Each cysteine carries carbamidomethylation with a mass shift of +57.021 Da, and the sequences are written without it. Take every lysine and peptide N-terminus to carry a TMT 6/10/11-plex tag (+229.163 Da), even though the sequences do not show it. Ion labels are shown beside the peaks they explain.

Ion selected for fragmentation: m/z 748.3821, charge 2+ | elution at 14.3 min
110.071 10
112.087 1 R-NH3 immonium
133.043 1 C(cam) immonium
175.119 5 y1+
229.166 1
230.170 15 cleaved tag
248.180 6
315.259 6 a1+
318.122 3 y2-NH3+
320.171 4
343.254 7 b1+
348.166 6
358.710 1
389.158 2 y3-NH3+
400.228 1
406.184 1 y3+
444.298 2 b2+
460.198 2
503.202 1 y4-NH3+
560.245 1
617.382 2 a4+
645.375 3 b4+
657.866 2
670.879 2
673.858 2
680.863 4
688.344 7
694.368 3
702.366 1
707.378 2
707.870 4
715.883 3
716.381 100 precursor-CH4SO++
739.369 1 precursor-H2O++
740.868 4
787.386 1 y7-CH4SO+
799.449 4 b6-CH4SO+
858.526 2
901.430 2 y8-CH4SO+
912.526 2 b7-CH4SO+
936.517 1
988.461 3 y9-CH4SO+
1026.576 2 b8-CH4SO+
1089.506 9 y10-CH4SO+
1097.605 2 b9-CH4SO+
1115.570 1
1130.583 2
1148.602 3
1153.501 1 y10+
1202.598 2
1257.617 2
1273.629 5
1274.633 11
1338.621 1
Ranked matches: {"ITSNAM(ox)INACR": "fairly high"}
Modifications: oxidation on M6
Theoretical neutral mass: 1494.7486 Da
Mass error: +0.7 ppm
Share of listed intensity explained: 64%
Bonds covered: 5 of 10
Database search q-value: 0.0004
Measured neutral mass: 1494.750 Da
Stretches of unproven order: S3-N4, A5-N8, A9-C10

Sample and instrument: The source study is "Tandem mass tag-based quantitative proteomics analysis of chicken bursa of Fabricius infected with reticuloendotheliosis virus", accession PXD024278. The sample derives from Gallus gallus. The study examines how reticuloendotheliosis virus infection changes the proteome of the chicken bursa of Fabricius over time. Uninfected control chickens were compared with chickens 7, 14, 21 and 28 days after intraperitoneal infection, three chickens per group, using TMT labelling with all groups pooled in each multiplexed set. Conditions of this sample: strain: specific-pathogen-free chicken; material: bursa of Fabricius; fraction: 5. Proteolysis: trypsin. Acquired on Q Exactive Plus with HCD.